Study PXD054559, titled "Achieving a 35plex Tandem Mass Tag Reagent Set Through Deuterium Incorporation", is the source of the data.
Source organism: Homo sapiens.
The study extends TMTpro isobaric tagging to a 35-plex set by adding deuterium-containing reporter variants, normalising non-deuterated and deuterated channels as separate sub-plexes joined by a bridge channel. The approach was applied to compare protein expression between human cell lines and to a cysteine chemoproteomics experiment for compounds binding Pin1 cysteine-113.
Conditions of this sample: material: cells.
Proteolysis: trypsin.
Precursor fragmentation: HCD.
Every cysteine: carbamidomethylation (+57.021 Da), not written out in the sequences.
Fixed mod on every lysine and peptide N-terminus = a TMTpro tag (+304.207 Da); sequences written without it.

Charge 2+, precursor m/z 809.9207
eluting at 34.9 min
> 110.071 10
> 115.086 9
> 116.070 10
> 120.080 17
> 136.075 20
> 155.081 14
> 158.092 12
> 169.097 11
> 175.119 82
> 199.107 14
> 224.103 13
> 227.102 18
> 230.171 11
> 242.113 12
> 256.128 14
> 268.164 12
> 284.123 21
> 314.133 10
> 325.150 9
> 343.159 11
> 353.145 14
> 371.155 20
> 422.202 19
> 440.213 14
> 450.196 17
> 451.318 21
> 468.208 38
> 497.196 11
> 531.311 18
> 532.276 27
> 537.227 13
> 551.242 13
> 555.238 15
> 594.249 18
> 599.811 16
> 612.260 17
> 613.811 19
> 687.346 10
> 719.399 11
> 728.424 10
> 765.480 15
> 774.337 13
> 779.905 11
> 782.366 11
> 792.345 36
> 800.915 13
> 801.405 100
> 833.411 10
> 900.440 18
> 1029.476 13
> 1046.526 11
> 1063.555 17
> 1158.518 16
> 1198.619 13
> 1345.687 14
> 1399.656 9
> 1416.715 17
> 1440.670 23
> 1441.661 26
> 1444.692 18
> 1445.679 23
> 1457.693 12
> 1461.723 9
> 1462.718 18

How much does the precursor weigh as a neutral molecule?
The value is 1617.827 Da, the product of (m/z − 1.00728) and 2.

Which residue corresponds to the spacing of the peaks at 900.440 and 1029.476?
The gap is 129.036, which matches glutamate (E), residue mass 129.043.

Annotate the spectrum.
175.119	y1 +R
900.440	y7
1029.476	y8 +E
1158.518	y9 +E
719.399	b3 +REE
1063.555	b6 +MVN
532.276	b6 2+
613.811	b7 2+ +Y
687.346	b8 2+ +F
158.092	y1-NH3
833.411	b4-NH3
1046.526	b6-NH3
800.915	p-H2O 2+
801.405	p-NH3 2+
120.080	imm. F
136.075	imm. Y

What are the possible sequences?
REEMVNYFAR, very strong, 99%

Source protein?
N-alpha-acetyltransferase 35, NatC auxiliary subunit (NAA35, Q5VZE5), residues 322 to 331.

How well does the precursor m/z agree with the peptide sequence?
Calculated m/z: 809.9202; error: +0.6 ppm.

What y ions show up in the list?
y1, y7, y8 and y9.

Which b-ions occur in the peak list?
b3, b6, b7 and b8.